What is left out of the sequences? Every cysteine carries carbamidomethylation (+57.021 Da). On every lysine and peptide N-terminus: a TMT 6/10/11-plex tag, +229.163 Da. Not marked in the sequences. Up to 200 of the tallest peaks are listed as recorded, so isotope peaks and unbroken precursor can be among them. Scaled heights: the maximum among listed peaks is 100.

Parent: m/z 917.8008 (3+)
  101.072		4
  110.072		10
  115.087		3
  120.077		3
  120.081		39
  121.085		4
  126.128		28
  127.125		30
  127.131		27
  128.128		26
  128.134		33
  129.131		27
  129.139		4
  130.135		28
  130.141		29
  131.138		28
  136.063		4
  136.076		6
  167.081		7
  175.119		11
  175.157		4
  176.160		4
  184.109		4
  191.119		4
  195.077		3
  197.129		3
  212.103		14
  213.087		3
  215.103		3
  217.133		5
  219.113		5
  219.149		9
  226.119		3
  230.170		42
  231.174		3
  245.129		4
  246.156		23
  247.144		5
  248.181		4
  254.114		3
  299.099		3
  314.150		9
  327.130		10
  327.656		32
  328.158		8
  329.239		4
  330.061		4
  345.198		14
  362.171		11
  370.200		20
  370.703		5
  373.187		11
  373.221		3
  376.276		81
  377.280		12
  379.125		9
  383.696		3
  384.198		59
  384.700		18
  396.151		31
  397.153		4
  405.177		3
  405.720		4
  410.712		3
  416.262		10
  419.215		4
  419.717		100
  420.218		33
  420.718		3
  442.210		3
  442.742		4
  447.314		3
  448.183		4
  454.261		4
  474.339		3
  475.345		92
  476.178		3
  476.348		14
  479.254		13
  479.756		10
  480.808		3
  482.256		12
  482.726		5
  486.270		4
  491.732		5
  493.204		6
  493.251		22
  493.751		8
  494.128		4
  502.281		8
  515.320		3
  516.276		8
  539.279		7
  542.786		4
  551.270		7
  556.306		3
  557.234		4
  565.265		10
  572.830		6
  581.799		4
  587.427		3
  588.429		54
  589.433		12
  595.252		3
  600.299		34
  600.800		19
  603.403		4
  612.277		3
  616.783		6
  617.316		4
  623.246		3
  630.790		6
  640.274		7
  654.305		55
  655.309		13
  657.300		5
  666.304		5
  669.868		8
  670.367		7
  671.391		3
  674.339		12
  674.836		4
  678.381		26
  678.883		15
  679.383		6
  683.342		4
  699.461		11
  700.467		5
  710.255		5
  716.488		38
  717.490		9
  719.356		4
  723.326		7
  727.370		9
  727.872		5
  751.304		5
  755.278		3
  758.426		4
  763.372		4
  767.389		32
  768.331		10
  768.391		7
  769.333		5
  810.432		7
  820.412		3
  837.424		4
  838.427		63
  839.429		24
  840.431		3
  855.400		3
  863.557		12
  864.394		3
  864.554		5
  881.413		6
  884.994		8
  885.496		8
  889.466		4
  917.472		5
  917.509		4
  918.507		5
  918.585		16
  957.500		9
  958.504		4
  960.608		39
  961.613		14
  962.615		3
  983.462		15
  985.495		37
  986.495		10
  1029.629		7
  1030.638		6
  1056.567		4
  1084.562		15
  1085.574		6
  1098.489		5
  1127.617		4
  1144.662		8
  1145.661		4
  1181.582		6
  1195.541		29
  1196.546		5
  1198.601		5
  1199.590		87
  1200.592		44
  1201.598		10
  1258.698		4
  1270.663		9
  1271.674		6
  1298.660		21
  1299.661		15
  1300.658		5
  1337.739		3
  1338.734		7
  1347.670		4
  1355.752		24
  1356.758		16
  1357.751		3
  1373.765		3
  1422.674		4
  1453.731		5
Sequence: DHGDLAFVDVPNDS(ph)PFQIVK 99%
Modified residues: phosphorylation on S14
Calculated monoisotopic mass: 2750.3722 Da
Mass error: +3.0 ppm
Share of listed intensity explained: 76%
Bonds covered: 17 of 19
Protein: Arginase-1 (Arg1, P07824)
Location: 49-68
Species: Rattus norvegicus
Observed mass: 2750.381 Da
Fragment assignments: y1 +K (376.276); y2 +V (475.345); y3 +I (588.429); y4 +Q (716.488); y5 +F (863.557); y6 +P (960.608); y6(2+) (480.808); y7 +S(ph) (1127.617); y10 +PND (1453.731); y10(2+) (727.370); b1 +D (345.198); b2 +H (482.256); b3 +G (539.279); b4 +D (654.305); b4(2+) (327.656); b5 +L (767.389); b5(2+) (384.198); b6 +A (838.427); b6(2+) (419.717); b7 +F (985.495); b7(2+) (493.251); b8 +V (1084.562); b8(2+) (542.786); b9 +D (1199.590); b9(2+) (600.299); b10 +V (1298.660); y4-NH3 (699.461); y7-H3PO4 (1029.629); y7-H3PO4(2+) (515.320); y8-H3PO4 (1144.662); y8-H3PO4(2+) (572.830); y9-H3PO4 (1258.698); y10-H3PO4 (1355.752); y10-H3PO4(2+) (678.381); b6-H2O (820.412); b6-H2O(2+) (410.712); b9-H2O (1181.582); a2 (454.261); a6 (810.432); a7 (957.500); a8 (1056.567); a10 (1270.663); int(PN-CO) (184.109); int(AF-CO) (191.119); int(VP) (197.129); int(PN) (212.103); int(VD) (215.103); int(PF-CO) (217.133); int(AF) (219.113); int(FV-CO) (219.149); int(PF) (245.129); int(FV) (247.144); int(PND) (327.130); int(FVD) (362.171); int(PFQ) (373.187); int(PFQI) (486.270); int(PNDS(ph)) (494.128); imm(Q) (101.072); imm(H) (110.072); imm(F) (120.081); intact tag (230.170); reporter ion (126.128); reporter ion (127.125); reporter ion (127.131); reporter ion (128.128); reporter ion (128.134); reporter ion (129.131); reporter ion (129.139); reporter ion (130.135); reporter ion (130.141); reporter ion (131.138); imm(F) 13C (121.085); intact tag 13C (231.174); b4(2+) 13C (328.158); y1 13C (377.280); b5(2+) 13C (384.700); b6(2+) 13C (420.218); b6(2+) 13C2 (420.718); y2 13C (476.348); b7(2+) 13C (493.751); y3 13C (589.433); b9(2+) 13C (600.800); b4 13C (655.309); y10-H3PO4(2+) 13C (678.883); y10-H3PO4(2+) 13C2 (679.383); y4-NH3 13C (700.467); y4 13C (717.490); y10(2+) 13C (727.872); b5 13C (768.391); b6 13C (839.429); b6 13C2 (840.431); y5 13C (864.554); a7 13C (958.504); y6 13C (961.613); y6 13C2 (962.615); b7 13C (986.495); y7-H3PO4 13C (1030.638); b8 13C (1085.574); y8-H3PO4 13C (1145.661); b9 13C (1200.592); b9 13C2 (1201.598); a10 13C (1271.674); b10 13C (1299.661); b10 13C2 (1300.658); y10-H3PO4 13C (1356.758); y10-H3PO4 13C2 (1357.751)

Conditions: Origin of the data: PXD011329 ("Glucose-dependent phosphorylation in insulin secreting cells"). The sample under study is from Rattus norvegicus. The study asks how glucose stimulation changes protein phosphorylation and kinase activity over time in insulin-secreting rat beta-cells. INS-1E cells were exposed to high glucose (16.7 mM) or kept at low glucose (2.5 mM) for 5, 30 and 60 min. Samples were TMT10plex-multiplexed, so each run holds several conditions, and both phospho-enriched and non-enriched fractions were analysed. The sample: strain: INS-1E; material: cell lysate; medium: Krebs-Ringer bicarbonate HEPES buffer; extract: TiO2 phosphopeptide-enriched; multiplexed conditions: high glucose 16.7 mM and low glucose 2.5 mM at 5, 30 and 60 min. Peptides were produced with trypsin as the protease. The instrument used was LTQ Orbitrap Elite.